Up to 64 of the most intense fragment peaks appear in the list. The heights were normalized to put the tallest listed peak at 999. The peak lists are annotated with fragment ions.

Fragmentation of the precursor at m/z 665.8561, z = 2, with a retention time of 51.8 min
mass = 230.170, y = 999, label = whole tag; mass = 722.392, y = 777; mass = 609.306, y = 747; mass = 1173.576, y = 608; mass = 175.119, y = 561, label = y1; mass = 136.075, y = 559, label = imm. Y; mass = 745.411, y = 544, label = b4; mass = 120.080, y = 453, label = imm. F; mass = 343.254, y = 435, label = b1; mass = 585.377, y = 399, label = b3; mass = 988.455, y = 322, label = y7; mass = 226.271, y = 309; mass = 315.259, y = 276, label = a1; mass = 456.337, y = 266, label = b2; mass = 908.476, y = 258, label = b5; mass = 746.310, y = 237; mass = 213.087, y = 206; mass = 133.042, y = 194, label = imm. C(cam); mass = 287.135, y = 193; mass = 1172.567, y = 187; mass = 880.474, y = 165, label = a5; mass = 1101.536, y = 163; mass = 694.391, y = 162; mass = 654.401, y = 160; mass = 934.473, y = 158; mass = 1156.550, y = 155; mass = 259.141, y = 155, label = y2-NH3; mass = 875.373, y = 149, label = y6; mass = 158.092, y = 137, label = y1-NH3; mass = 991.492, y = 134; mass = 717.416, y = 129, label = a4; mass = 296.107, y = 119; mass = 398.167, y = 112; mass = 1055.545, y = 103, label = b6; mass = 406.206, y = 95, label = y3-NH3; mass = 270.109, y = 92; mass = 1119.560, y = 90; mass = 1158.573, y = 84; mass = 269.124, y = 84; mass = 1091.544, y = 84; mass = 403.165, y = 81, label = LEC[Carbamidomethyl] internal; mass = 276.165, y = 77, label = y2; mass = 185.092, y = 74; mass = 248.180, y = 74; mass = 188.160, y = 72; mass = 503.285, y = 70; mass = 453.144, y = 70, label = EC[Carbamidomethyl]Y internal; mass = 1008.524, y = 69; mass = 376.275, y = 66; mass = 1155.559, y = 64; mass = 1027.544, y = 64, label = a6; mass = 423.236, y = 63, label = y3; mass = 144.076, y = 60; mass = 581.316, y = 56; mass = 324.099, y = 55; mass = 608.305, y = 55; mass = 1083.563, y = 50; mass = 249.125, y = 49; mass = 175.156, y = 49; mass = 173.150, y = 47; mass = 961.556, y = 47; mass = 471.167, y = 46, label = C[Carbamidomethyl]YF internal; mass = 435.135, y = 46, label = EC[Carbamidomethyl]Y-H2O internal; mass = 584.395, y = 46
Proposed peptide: [TMT6plex]-LLEC[Carbamidomethyl]YFTR
Confidence in the match: 99%
Precursor error: +1.7 ppm
Matched intensity: 53%
Backbone bonds with an ion: 7 of 7
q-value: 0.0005
Species: Homo sapiens
Observed mass: 1329.698 Da
Order taken from the database: none

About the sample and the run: Taxonomy: Homo sapiens. Conditions of this sample: strain: SaOS-2; material: osteosarcoma cells; tmt mix: MST4 overexpression and empty vector control, three replicates each. Digestion protease: trypsin. Instrument = Orbitrap Fusion; fragmentation = HCD.